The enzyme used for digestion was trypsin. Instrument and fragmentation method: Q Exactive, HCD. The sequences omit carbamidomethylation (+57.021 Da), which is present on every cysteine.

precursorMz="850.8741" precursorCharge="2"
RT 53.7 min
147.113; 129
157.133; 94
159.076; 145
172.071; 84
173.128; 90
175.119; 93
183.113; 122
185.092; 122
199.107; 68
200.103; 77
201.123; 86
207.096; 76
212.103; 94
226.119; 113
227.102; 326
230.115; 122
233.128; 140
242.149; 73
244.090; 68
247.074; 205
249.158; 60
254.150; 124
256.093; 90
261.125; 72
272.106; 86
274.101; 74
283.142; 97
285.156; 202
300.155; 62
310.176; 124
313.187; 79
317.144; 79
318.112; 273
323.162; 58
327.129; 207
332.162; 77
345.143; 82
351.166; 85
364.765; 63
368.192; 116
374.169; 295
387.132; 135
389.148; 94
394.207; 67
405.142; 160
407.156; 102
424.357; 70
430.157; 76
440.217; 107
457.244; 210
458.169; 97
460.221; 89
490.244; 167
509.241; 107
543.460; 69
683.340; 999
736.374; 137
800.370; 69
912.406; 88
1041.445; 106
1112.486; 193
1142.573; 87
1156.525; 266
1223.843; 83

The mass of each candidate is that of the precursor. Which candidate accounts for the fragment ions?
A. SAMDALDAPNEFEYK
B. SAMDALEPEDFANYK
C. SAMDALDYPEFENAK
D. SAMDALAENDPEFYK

Chosen: D (SAMDALAENDPEFYK).

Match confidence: 0.99
Peak assignments: y5 683.34 | internal PEF 374.17 | internal AMD 318.11 | y3 457.24 | internal NDP 327.13 | y9 1112.49 | b4 405.14 | b2 159.08 | b4-H2O 387.13 | y1 147.11 | y2 310.18 | y3-NH3 440.22 | y8 1041.45 | b5-H2O 458.17 | internal AMDA 389.15 | y7 912.41 | b3-H2O 272.11 | internal AEND 430.16 | internal DAL 300.16